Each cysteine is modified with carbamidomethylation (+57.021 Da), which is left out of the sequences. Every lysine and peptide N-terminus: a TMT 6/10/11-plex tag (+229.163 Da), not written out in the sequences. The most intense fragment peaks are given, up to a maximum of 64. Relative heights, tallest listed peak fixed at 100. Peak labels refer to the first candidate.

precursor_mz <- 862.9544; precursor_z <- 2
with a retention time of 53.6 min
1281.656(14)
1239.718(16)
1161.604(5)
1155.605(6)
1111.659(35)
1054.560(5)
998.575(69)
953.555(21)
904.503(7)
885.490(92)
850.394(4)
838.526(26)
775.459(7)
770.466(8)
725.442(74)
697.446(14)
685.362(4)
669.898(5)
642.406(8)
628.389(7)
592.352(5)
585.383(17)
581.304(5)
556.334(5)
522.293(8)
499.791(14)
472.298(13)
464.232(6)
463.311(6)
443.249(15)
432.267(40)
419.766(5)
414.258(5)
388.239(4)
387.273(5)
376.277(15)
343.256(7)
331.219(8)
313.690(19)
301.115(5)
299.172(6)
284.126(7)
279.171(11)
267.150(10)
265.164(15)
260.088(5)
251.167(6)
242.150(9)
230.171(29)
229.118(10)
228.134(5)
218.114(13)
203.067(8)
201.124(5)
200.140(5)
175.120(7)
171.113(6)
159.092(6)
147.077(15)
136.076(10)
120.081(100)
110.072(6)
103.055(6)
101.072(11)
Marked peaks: 279.171 y2; 331.219 b1; 432.267 b2; 725.442 b5; 838.526 b6; 953.555 b7; 1155.605 b9; 414.258 b2-H2O; 1281.656 b11-H2O; 697.446 a5; 260.088 int(SDG); 522.293 int(PPVLD); 120.081 Imm-F; 230.171 whole tag
Best match: TTPPVLDSDGSFFL
Est. probability: 0.99
Modified residues: only the fixed ones
Elemental formula: C77[13C]4H122N15[15N]O25
Monoisotopic mass: 1723.8872 Da
Precursor mass error: +4.1 ppm
Intensity explained: 38%
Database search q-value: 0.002
Neutral mass: 1723.894 Da

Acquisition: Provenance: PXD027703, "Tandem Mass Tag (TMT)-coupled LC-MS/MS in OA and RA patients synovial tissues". This sample is of Homo sapiens origin. Recorded for this sample: run type: fraction series; material: synovial tissue; mixed groups: rheumatoid arthritis pools and osteoarthritis pools; extract: high pH reversed-phase peptide fraction. For digestion, trypsin was used. Fragment spectra were generated by HCD and measured on Q Exactive.